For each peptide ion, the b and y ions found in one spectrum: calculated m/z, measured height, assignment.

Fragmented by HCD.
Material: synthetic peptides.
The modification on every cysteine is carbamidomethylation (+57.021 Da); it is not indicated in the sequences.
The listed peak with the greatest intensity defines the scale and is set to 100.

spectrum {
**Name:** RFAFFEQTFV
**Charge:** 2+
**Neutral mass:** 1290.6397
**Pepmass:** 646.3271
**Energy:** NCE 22
118.086 / 10% y1
265.155 / 100% y2
304.177 / 3% b2
366.202 / 19% y3
375.214 / 8% b3
399.700 / 8% b6 2+
463.730 / 17% b7 2+
494.261 / 8% y4
514.253 / 97% b8 2+
522.282 / 18% b4
587.788 / 25% b9 2+
623.304 / 6% y5
669.351 / 21% b5
770.372 / 3% y6
798.393 / 19% b6
926.452 / 35% b7
1027.500 / 75% b8
1174.568 / 11% b9
}

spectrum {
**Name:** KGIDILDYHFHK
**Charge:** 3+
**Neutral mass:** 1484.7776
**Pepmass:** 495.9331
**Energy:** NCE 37
147.113 / 49% y1
186.124 / 14% b2
284.172 / 100% y2
284.653 / 35% y4 2+
299.208 / 32% b3
366.185 / 44% y5 2+
414.235 / 100% b4
423.698 / 5% y6 2+
431.240 / 79% y3
480.240 / 7% y7 2+
527.319 / 89% b5
568.299 / 56% y4
594.296 / 12% y9 2+
640.403 / 14% b6
679.349 / 7% y11 2+
731.362 / 61% y5
755.430 / 42% b7
846.389 / 81% y6
918.493 / 26% b8
959.473 / 60% y7
1055.552 / 12% b9
1072.557 / 5% y8
1187.584 / 25% y9
1202.620 / 7% b10
}

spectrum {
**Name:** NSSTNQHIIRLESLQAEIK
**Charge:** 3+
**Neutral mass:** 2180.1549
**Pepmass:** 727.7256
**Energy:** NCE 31
147.113 / 73% y1
202.082 / 80% b2
260.197 / 100% y2
389.239 / 5% y3
460.277 / 15% y4
504.205 / 5% b5
576.299 / 12% b10 2+
593.843 / 27% y10 2+
632.263 / 2% b6
650.385 / 46% y11 2+
697.363 / 12% b12 2+
706.927 / 41% y12 2+
740.879 / 10% b13 2+
769.322 / 12% b7
775.457 / 61% y13 2+
788.451 / 34% y7
797.421 / 12% b14 2+
839.486 / 29% y14 2+
861.450 / 46% b15 2+
882.406 / 10% b8
896.507 / 49% y15 2+
917.494 / 17% y8
947.031 / 63% y16 2+
961.490 / 46% b17 2+
990.547 / 95% y17 2+
}